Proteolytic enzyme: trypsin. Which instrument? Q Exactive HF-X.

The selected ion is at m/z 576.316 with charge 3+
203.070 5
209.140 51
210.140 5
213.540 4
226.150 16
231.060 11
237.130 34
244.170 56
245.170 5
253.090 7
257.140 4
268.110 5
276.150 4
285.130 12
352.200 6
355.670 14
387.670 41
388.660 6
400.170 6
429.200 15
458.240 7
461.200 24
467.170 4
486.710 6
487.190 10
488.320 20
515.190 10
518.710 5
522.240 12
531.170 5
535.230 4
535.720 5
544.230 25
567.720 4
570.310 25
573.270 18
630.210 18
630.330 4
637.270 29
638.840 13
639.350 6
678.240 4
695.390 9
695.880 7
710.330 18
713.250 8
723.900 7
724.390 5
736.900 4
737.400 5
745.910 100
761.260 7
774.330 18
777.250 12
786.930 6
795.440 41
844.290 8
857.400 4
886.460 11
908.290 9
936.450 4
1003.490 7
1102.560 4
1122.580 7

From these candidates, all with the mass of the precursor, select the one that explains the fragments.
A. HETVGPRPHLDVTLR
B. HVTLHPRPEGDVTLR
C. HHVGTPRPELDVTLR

HVTLHPRPEGDVTLR, choice B. Tally of matched b and y ions: 2 for A, 8 for B and 2 for C.

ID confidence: high
Peak assignments: y13(2+) at 745.910, a2 at 209.140, y14(2+) at 795.440, b2 at 237.130, y10(2+) at 570.310, y4 at 488.320, y11(2+) at 638.840, y8 at 886.460, y12(2+) at 695.390, y10-NH3 at 1122.580, internal-TLH at 352.200, y14-NH3(2+) at 786.930, y13-NH3(2+) at 737.400, y11-NH3(2+) at 630.330, y13-H2O(2+) at 736.900